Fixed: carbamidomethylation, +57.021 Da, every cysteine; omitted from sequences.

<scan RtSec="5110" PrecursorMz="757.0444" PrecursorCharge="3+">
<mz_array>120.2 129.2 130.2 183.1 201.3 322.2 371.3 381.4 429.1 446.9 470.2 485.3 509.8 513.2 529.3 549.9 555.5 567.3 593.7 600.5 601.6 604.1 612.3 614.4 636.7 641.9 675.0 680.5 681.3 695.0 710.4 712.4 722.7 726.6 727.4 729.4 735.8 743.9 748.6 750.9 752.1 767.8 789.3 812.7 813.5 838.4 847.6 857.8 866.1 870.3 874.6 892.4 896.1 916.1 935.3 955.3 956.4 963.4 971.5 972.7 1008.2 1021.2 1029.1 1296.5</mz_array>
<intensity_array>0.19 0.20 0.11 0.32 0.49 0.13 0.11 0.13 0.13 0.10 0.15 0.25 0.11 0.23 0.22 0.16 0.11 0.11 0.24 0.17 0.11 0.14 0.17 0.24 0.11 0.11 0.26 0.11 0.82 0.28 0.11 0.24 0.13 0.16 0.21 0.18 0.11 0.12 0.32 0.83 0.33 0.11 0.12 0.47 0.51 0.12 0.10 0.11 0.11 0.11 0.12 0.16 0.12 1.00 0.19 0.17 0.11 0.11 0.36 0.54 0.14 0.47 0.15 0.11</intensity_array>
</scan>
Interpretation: EVPLTCRIDTLDELEYFR
Probability: 99%
Modifications: only the fixed ones | Monoisotopic mass: 2268.1096 Da | Mass error: +0.8 ppm | Intensity explained: 37% | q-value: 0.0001 | Precursor neutral mass: 2268.111 Da | Residues the ladder does not order: E1-V2, T5-L11, D12-E13, F17-R18
Peak identities: 322.2 (y2) | 485.3 (y3) | 614.4 (y4) | 727.4 (y5) | 971.5 (y7) | 916.1 (y14^2) | 972.7 (y15^2) | 1021.2 (y16^2) | 681.3 (y16^3) | 710.4 (y5-NH3) | 201.3 (a2) | 429.1 (b7^2 or y6^2) | 593.7 (y9^2 or b10^2) | 838.4 (b7-H2O or y6-H2O) | 120.2 (imm. F)

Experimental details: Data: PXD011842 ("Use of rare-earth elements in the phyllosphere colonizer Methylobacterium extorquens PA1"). The sample was prepared from Methylorubrum extorquens PA1. The sample: strain: PA1; material: bacterial cells; setting: in planta (Arabidopsis thaliana phyllosphere). For digestion, trypsin was used. Instrument = Orbitrap Fusion; fragmentation = HCD. Fragment masses are of low resolution, good to about 0.5 m/z.